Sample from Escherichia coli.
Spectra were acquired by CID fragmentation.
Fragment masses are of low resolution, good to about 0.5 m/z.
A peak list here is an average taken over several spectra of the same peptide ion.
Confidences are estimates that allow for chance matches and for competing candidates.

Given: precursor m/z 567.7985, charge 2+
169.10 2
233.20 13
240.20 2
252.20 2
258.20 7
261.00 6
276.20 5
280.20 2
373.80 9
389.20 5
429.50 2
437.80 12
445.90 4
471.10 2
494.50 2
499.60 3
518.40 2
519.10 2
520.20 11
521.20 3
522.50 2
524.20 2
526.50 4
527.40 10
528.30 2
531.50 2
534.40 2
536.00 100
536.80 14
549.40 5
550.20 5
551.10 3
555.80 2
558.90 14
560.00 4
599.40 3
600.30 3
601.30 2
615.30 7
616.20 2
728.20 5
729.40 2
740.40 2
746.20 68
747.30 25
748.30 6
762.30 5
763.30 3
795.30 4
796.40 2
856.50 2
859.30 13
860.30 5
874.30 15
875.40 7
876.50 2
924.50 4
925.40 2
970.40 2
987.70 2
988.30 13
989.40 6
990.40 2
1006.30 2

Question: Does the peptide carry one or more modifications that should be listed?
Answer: Yes, as follows: oxidation on M1.

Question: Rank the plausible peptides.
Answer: M(ox)LKPEMIEK, probability 99%

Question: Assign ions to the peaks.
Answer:
746.20,y6 or b6
874.30,y7
558.90,parent-H2O++
859.30,b7
988.30,b8
233.20,a2
437.80,y7++
520.20,y4
373.80,y6++ or b6++
615.30,b5
875.40,y7 M+1
261.00,b2
989.40,b8 M+1
860.30,b7 M+1
276.20,y2
521.20,y4 M+1
616.20,b5 M+1

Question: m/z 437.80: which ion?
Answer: The signal at m/z 437.80 corresponds to y7++, namely the last 7 residues (KPEMIEK), charge 2+.

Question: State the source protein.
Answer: Bacterial non-heme ferritin (ftnA, P0A998), residues 1 to 9.

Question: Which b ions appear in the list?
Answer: b2, b5, b7 and b8.

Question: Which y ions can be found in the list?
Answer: y2, y4 and y7.